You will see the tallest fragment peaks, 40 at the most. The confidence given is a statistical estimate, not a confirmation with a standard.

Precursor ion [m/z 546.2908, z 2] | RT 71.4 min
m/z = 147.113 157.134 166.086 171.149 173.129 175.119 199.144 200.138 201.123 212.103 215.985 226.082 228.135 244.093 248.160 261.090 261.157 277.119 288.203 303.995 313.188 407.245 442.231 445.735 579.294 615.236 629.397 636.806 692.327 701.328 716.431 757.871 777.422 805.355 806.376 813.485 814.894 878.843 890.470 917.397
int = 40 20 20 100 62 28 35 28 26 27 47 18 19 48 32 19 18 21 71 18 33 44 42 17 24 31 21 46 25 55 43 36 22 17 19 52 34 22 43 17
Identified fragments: 175.12 [y1+] | 288.20 [y2+] | 629.40 [y5+] | 716.43 [y6+] | 813.49 [y7+] | 407.25 [y7++] | 261.09 [b2-H2O+]
Leading candidate: YDPSLLDIR - 0.99
Molecular formula: C49H78N12O16 | Calculated mass: 1090.5659 Da | Precursor mass error: +1.1 ppm | Matched intensity: 21% | Bond coverage: 5 of 8 | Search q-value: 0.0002 | From protein: Carbonic anhydrase-related protein (CA8, A4IFV2) | Position in protein: 61-69 | Precursor neutral mass: 1090.567 Da | Stretches of unproven order: Y1-D2, L5-D7

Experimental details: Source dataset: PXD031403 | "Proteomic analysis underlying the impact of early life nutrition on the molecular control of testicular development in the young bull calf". Material from Bos taurus was analysed. Experimental condition: material: testes parenchyma. Digestion of the proteins employed trypsin. Fragmentation was carried out by HCD, with Q Exactive as the instrument.